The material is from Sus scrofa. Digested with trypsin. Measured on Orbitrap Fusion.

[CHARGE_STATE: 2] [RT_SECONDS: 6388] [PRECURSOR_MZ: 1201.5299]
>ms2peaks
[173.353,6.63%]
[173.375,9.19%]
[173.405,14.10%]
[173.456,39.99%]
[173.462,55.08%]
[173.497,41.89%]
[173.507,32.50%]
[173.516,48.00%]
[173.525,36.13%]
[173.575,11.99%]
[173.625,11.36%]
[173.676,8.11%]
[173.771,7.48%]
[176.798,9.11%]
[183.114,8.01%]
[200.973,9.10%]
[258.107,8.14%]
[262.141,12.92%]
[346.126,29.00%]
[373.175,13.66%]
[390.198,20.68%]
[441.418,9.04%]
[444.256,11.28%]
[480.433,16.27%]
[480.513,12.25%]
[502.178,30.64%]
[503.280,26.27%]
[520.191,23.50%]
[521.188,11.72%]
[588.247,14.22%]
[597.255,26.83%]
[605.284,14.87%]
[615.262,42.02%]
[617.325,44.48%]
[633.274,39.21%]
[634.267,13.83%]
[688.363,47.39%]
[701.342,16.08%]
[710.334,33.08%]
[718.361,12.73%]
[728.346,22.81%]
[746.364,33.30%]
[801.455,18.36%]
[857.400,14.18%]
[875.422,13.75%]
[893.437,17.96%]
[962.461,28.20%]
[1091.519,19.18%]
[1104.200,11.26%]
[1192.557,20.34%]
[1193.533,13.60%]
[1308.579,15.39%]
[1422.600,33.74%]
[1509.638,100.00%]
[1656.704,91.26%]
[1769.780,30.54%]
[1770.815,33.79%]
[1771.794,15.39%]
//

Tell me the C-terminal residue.
Lysine (K).

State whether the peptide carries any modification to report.
Yes. Modification entry: carboxymethylation on C14.

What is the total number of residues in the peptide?
The peptide has 21 residues.

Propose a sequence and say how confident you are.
{"SSTEDLLFSDDTEC[Carboxymethyl]LANLQDK": 0.99}

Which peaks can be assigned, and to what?
y2+ at 262.141 | y3+ at 390.198 | y4+ at 503.280 | y5+ at 617.325 | y6+ at 688.363 | y7+ at 801.455 | y8+ at 962.461 | y9+ at 1091.519 | y10+ at 1192.557 | y12+ at 1422.600 | y13+ at 1509.638 | y14+ at 1656.704 | y15+ at 1769.780 | b5+ at 520.191 | b6+ at 633.274 | b7+ at 746.364 | b8+ at 893.437 | y3-NH3+ at 373.175 | b3-H2O+ at 258.107 | b5-H2O+ at 502.178 | b6-H2O+ at 615.262 | b7-H2O+ at 728.346 | b8-H2O+ at 875.422 | a7+ at 718.361 | int(TED) at 346.126

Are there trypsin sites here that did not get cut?
No missed cleavages.